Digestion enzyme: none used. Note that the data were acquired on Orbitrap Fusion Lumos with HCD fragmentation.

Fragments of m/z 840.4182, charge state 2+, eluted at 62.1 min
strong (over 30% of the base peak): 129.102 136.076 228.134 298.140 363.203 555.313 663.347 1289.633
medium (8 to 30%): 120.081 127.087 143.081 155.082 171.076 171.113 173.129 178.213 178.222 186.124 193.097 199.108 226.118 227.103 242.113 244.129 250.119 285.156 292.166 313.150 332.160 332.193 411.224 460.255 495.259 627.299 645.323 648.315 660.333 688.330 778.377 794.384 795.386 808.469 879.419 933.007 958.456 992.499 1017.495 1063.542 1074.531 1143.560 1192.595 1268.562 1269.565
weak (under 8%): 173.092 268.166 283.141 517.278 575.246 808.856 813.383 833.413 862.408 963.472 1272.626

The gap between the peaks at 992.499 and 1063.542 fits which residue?
The interval measures 71.043 and matches alanine (A), residue mass 71.037.

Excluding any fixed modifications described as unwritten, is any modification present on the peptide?
No, none.

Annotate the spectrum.
y3+ +KGQ = 332.193 | y4+ +Y = 495.259 | y6+ +PA = 663.347 | y7+ +D = 778.377 | y8+ +T = 879.419 | y9+ +I = 992.499 | y10+ +A = 1063.542 | y11+ +E = 1192.595 | y12+ +P = 1289.633 | y12++ = 645.323 | b2+ +LG = 171.113 | b3+ +G = 228.134 | b7+ = 688.330 | b10+ +ITD = 1017.495 | a7+ = 660.333 | internal PEA = 298.140 | internal PAY = 332.160 | internal AYK = 363.203 | internal PEAI = 411.224 | internal PAYK = 460.255 | internal PAYKG = 517.278 | internal PEAITD = 627.299 | imm Y = 136.076

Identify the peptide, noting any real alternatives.
LGGYPEAITDPAYKGQ - very high, 99%

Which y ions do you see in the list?
y3, y4, y6, y7, y8, y9, y10, y11 and y12.

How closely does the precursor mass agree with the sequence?
From the calculated m/z, 840.4174, an error of +0.9 ppm follows.

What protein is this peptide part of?
Carbamoyl-phosphate synthase [ammonia], mitochondrial (CPS1, P31327), residues 77 to 92.

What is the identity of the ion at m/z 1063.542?
m/z 1063.542: y10+, the last 10 residues (AITDPAYKGQ), charge 1+.